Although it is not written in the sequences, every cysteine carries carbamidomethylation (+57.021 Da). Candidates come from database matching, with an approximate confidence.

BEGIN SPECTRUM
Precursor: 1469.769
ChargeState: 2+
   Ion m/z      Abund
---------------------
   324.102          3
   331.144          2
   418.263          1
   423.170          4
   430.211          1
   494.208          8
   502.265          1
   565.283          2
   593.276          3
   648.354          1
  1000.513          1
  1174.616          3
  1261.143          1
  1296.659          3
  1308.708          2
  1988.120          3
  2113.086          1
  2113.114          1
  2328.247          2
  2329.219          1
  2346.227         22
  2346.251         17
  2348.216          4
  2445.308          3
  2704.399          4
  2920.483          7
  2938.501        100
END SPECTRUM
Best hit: YCVAVPTCPAELLRPIHEIATEAISK
How sure: 90%
PTMs: only the fixed ones
Formula: C130H212N34O39S2
Monoisotopic mass: 2937.5092 Da
Share of listed intensity explained: 28%
Cleavages seen: 9 of 25
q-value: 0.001
Measured neutral mass: 2937.523 Da
Peaks accounted for: 2346.251 [y21], 494.208 [b4], 423.170 [b3], 2445.308 [y22], 1988.120 [y18], 1296.659 [b23^2], 324.102 [b2], 593.276 [b5], 565.283 [a5], 331.144 [int CVA], 1308.708 [y12], 2328.247 [y21-18], 430.211 [int CVAV], 418.263 [y4], 648.354 [y6], 2329.219 [y21-17], 1261.143 [b22^2]

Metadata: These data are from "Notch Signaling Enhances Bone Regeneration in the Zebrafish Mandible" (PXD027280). The sample analysed here came from Danio rerio. Sample conditions: material: regenerating mandible tissue. Enzyme used for proteolysis: trypsin. Data acquired on Q Exactive HF. Where isotope peaks gave a fragment's charge, it was converted to its singly charged m/z.